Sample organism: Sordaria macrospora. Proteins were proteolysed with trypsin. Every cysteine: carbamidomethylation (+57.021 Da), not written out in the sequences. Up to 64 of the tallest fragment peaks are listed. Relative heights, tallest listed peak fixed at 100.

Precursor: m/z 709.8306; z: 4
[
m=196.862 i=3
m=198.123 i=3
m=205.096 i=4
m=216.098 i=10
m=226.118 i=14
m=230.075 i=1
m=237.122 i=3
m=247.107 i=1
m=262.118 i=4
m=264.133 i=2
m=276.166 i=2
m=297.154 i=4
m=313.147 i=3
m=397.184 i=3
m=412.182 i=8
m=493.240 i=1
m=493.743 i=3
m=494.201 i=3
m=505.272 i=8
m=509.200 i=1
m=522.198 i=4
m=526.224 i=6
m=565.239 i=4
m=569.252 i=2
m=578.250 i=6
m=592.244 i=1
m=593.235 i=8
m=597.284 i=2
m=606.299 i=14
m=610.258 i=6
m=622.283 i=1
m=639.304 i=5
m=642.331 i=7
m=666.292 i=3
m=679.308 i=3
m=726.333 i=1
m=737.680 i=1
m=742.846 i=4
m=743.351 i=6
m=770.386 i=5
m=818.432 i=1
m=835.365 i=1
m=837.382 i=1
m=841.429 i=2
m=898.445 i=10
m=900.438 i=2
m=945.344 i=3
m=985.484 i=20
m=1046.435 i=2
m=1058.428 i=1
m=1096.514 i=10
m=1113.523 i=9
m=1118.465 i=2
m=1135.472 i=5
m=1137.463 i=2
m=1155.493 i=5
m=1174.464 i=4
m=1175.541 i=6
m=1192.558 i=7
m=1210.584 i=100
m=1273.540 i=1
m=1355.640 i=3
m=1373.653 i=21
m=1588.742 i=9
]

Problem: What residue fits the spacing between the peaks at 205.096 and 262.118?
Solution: A gap of 57.022 fits glycine (G), residue mass 57.021.

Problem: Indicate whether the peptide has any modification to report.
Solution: No modifications to list.

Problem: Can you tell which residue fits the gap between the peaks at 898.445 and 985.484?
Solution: The peaks are 87.039 apart, matching serine (S) with residue mass 87.032.

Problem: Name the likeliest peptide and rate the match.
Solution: {"GFGYNAPQADNLSQYPQSGAQHTQTR": "99%"}

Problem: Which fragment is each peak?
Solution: y11 at 1210.58; y12 at 1373.65; y9 at 985.48; internal-PQ at 226.12; y8 at 898.45; internal-SQ at 216.10; y10-17 at 1096.51; y14 at 1588.74; y10 at 1113.52; b6-17 at 593.24; internal-PQAD at 412.18; y4 at 505.27; y5 at 642.33; y13-17^2+ M+1 at 743.35; b6 at 610.26; internal-PQADN at 526.22; internal-PQADNL at 639.30; b11 at 1135.47; y6 at 770.39; y13-17^2+ at 742.85; b5-17 at 522.20; b3 at 262.12; internal-APQ at 297.15; b2 at 205.10; internal-PQ-28 at 198.12; y12-18 at 1355.64; internal-PQS at 313.15; y7 at 841.43; y2 at 276.17; b11-17 at 1118.47; y11-17^2+ at 597.28; b6-18 at 592.24; b8 at 835.37; y9^2+ at 493.24; internal-DN at 230.08

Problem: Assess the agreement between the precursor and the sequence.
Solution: Expected m/z 709.8313; deviation -1.0 ppm.

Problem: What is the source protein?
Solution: RNA polymerase II degradation factor 1 (SMACR_00817, A0A8S9A1L1), residues 672 to 697.